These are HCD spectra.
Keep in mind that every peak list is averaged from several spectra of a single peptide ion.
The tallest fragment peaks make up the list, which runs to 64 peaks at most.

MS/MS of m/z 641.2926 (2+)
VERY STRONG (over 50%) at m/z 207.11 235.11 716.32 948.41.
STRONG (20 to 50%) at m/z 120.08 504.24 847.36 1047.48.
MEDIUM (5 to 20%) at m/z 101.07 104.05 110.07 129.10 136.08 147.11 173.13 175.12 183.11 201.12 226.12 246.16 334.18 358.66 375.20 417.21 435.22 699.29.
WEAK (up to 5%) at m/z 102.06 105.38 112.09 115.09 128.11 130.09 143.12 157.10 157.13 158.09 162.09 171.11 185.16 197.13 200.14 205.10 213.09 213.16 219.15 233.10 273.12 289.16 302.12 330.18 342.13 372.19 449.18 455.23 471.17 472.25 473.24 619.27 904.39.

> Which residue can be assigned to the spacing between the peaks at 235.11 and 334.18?
The gap equals 99.07 and corresponds to valine (V), which has a residue mass of 99.07.

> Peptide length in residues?
It has 11 residues.

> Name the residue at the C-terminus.
Residue: arginine (R).

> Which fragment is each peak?
y1 175.12; y2 246.16; y3 375.20; y4 504.24; y5 619.27; y6 716.32; y6²⁺ 358.66; y7 847.36; y8 948.41; y9 1047.48; b2 235.11; b3 334.18; b4 435.22; y1-NH3 158.09; y6-NH3 699.29; b4-H2O 417.21; a2 207.11; internal-VT-CO 173.13; internal-VT-H2O 183.11; internal-VT 201.12; internal-TM-CO 205.10; internal-PD 213.09; internal-TM 233.10; internal-PDE 342.13; internal-PDEE 471.17; immonium E 102.06; immonium M 104.05; immonium R-NH3 112.09; immonium F 120.08

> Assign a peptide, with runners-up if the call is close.
* SFVTMPDEEAR (99%)

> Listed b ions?
b2, b3 and b4.

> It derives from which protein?
Aspartate 1-decarboxylase (panD, P0A790), residues 89 to 99.